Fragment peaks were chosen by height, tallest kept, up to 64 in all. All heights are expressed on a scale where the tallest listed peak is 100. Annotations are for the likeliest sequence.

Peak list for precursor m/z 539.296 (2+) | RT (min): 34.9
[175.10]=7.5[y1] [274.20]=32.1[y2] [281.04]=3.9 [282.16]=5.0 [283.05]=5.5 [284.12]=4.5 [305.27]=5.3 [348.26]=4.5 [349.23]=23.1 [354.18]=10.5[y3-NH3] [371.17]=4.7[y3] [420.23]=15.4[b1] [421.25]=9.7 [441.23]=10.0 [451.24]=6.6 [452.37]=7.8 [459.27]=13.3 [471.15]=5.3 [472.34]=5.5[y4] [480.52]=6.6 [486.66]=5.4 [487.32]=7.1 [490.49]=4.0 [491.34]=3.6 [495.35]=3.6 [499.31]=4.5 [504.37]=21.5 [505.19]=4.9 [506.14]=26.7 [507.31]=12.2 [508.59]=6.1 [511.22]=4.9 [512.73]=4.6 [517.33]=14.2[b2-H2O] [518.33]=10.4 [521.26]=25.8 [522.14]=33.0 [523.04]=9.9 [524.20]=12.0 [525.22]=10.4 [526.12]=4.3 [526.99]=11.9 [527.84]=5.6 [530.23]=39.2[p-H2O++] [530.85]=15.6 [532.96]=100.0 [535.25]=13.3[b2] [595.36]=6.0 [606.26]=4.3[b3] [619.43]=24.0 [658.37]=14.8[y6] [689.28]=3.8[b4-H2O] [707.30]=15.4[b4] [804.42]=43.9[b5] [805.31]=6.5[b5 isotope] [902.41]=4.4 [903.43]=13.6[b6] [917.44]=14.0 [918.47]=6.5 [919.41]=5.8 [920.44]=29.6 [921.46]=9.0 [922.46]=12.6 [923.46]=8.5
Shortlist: {"(+304.21)-DDATPVR": "99%"}
Explained intensity: 30%
Backbone bonds with an ion: 6 of 6
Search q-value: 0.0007
Source protein: E3 ubiquitin-protein ligase RBBP6 (RBBP6, Q7Z6E9)
Protein's organism: Homo sapiens
Observed mass: 1076.577 Da
Order taken from the database: none

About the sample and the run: Sample origin: Homo sapiens. Sample conditions: strain: HEK293; material: streptavidin pulldown of cell lysate; extract: biotinylated proteins (BASU proximity labelling, streptavidin enrichment); mixed conditions: ZIKV sfRNA-BoxB or control RNA motif, Zika virus or mock infection. enzyme=trypsin. Precursors were fragmented using CID; instrument: Q Exactive HF. Fragment m/z values are accurate only to about 0.5.